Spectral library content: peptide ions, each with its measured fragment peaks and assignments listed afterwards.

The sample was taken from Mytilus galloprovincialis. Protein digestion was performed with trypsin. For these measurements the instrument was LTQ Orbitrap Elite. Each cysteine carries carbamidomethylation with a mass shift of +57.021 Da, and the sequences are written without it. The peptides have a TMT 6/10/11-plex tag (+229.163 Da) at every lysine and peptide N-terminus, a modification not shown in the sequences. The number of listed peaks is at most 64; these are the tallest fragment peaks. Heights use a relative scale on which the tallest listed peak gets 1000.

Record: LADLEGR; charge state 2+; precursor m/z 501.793
100.050 = 38; 102.055 = 68 [imm(E)]; 112.087 = 69 [imm(R-NH3)]; 116.071 = 64; 158.092 = 175 [y1-NH3]
169.097 = 38; 173.128 = 180; 175.119 = 220 [y1]; 185.164 = 40; 187.108 = 114
188.159 = 56; 201.123 = 123; 203.066 = 52; 215.102 = 275; 215.113 = 100 [y2-NH3]
230.170 = 534 [tag ion]; 232.140 = 372 [y2]; 243.133 = 53; 253.242 = 685; 257.255 = 791
261.269 = 1000; 270.145 = 38; 284.124 = 276; 298.140 = 70; 300.156 = 45 [int. ADL]
302.134 = 230; 315.260 = 86 [a1]; 316.150 = 51; 326.145 = 30; 343.254 = 117 [b1]
349.303 = 38; 361.184 = 35 [y3]; 369.212 = 62; 376.276 = 531; 387.223 = 48
397.208 = 33; 414.290 = 73 [b2]; 415.217 = 42; 457.332 = 36; 474.266 = 472 [y4]
489.360 = 852; 529.318 = 863 [b3]; 588.428 = 532; 589.294 = 73 [y5]; 614.405 = 44 [a4]
642.402 = 243 [b4]; 660.331 = 180 [y6]; 660.841 = 33; 697.373 = 31; 701.512 = 69
743.450 = 72 [a5]; 771.446 = 235 [b5]; 773.413 = 108; 788.543 = 81; 819.298 = 32
827.421 = 87; 844.452 = 323; 845.452 = 689; 847.456 = 310; 872.844 = 33
903.571 = 57; 911.387 = 31; 941.409 = 32; 992.126 = 34
Match confidence: 99%

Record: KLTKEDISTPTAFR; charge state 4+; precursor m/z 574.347
110.071 = 158; 115.086 = 30; 120.081 = 164 [imm(F)]; 132.141 = 30; 133.043 = 69
136.075 = 42; 158.092 = 40 [y1-NH3]; 171.113 = 26; 173.149 = 29; 175.119 = 176 [y1]
188.159 = 27; 225.098 = 36; 230.170 = 502 [tag ion]; 232.140 = 29; 248.180 = 26
252.133 = 50; 253.242 = 936; 255.249 = 76; 257.255 = 903; 259.262 = 80
261.268 = 1000; 276.101 = 49; 288.202 = 48; 315.259 = 59; 343.253 = 40
349.304 = 28; 358.228 = 30; 376.276 = 198; 393.225 = 34 [y3]; 429.088 = 38
456.336 = 25; 478.284 = 28; 489.358 = 26; 494.271 = 59 [y4]; 523.345 = 158
528.332 = 33; 570.380 = 36; 587.370 = 55; 587.425 = 30 [b1]; 591.325 = 240 [y5]
615.366 = 166; 623.385 = 34; 660.401 = 74; 714.435 = 101; 747.435 = 80
757.532 = 43; 770.496 = 62; 779.399 = 97 [y7]; 783.458 = 33; 874.464 = 142 [y8-H2O]
892.487 = 201 [y8]; 973.530 = 50; 987.604 = 58; 988.597 = 151; 990.635 = 79
991.627 = 119; 1060.562 = 27; 1136.554 = 39 [y10]; 1245.750 = 52; 1455.534 = 27
1576.708 = 28; 1593.116 = 26; 1984.241 = 25; 2445.664 = 57
Match confidence: 99%